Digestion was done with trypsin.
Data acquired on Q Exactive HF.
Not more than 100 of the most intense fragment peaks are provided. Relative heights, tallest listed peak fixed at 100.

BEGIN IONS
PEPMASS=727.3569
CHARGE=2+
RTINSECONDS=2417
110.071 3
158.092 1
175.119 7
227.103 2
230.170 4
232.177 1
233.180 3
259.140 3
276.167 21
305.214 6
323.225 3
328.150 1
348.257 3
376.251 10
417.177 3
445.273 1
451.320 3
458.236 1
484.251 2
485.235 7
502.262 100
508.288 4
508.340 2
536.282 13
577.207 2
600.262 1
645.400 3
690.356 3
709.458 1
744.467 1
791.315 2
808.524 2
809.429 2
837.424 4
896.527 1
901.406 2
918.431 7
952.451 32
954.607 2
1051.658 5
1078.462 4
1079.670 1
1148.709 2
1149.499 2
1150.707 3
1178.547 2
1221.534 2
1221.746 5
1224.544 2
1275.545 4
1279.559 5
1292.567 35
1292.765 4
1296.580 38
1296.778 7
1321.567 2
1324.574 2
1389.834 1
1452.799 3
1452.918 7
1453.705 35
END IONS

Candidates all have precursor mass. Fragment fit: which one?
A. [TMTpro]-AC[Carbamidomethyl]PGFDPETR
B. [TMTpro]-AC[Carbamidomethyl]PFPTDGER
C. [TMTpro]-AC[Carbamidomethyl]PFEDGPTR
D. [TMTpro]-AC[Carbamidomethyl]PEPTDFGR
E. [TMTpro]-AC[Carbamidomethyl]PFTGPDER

A, peptide [TMTpro]-AC[Carbamidomethyl]PGFDPETR. Matches among the b and y ions: 11 for A, 5 for B, 7 for C, 5 for D and 5 for E.

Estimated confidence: confident
Ion assignments: y1-NH3 at 158.09, y1 at 175.12, internal-PE at 227.10, y2-NH3 at 259.14, y2 at 276.17, cleaved tag at 305.21, internal-PET at 328.15, a1 at 348.26, b1 at 376.25, internal-PGFD at 417.18, y4-H2O at 484.25, y4-NH3 at 485.24, y4 at 502.26, a2 at 508.29, b2 at 536.28, y5-NH3 at 600.26, b4 at 690.36, a5 at 809.43, b5 at 837.42, y8-NH3 at 901.41, y8 at 918.43, b6 at 952.45, y9 at 1078.46, b8 at 1178.55, prec at 1453.71